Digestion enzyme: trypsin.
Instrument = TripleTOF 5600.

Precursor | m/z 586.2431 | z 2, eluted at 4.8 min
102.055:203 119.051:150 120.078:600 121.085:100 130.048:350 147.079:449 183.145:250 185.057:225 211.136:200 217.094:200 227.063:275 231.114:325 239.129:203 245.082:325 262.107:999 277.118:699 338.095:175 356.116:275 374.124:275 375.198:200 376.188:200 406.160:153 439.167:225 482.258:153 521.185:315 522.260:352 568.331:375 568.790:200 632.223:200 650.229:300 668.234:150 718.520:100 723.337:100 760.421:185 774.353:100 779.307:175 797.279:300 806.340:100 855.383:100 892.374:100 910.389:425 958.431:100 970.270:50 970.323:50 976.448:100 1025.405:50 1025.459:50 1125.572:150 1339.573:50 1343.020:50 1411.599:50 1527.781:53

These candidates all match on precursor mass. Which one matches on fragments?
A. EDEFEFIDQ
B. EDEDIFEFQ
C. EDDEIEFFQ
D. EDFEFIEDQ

Candidate A: EDEFEFIDQ. The number of matched b and y ions is 8 for A, 3 for B, 2 for C and 5 for D.

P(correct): 0.99
Interpreted peaks: 147.079 is y1, 262.107 is y2, 522.260 is y4, 245.082 is b2, 374.124 is b3, 521.185 is b4, 650.229 is b5, 910.389 is b7, 1025.405 is b8, 130.048 is y1-NH3, 227.063 is b2-H2O, 356.116 is b3-H2O, 632.223 is b5-H2O, 779.307 is b6-H2O, 892.374 is b7-H2O, 102.055 is a1, 277.118 is int. EF, 376.188 is int. FID, 120.078 is imm(F)